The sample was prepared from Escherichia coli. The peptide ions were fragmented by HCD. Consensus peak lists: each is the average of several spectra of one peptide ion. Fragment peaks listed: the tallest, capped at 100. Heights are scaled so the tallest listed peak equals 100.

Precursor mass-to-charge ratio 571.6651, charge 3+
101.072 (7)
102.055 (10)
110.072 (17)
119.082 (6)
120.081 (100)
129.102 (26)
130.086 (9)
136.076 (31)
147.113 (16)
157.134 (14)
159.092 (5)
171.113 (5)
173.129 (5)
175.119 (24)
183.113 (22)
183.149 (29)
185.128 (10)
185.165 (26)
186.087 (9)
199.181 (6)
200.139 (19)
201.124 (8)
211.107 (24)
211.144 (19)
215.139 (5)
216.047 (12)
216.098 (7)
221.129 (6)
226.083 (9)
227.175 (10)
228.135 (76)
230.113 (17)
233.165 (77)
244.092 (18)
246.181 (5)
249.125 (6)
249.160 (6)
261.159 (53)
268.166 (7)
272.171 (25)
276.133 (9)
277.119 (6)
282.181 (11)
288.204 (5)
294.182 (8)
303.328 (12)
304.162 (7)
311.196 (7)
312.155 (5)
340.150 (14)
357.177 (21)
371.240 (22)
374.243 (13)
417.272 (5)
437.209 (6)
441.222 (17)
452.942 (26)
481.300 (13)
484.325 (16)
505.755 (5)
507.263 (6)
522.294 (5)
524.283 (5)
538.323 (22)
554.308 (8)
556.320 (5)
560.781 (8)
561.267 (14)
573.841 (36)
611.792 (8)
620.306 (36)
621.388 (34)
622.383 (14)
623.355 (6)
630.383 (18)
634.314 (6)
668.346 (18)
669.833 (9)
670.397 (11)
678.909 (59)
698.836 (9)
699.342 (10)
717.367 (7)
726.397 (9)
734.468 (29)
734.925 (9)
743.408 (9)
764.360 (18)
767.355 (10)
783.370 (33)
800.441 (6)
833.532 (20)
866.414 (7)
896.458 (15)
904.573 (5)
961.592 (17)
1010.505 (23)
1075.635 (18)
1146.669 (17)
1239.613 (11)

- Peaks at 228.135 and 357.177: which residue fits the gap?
  The match is glutamate (E): gap 129.042, residue mass 129.043.

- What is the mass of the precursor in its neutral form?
  Evaluating 3 × (m/z − 1.00728) gives 1711.973 Da.

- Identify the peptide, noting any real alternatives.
    LNEPLANGAVIHIVPR (99%)

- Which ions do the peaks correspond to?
  * 102.055 = Imm-E
* 110.072 = Imm-H
* 175.119 = y1
* 200.139 = a2
* 211.107 = b2-17
* 228.135 = b2
* 272.171 = y2
* 282.181 = internal PLA
* 311.196 = y5^2
* 340.150 = b3-17
* 357.177 = b3
* 371.240 = y3
* 417.272 = y7^2
* 437.209 = b4-17
* 452.942 = y13^3
* 481.300 = y9^2
* 484.325 = y4
* 524.283 = internal PLANGA
* 538.323 = y10^2
* 573.841 = y11^2
* 621.388 = y5
* 622.383 = y5 isotope
* 630.383 = y12^2
* 670.397 = y13-17^2
* 678.909 = y13^2
* 734.468 = y6
* 734.925 = y14-17^2
* 800.441 = y15^2
* 833.532 = y7
* 904.573 = y8
* 961.592 = y9
* 1075.635 = y10
* 1146.669 = y11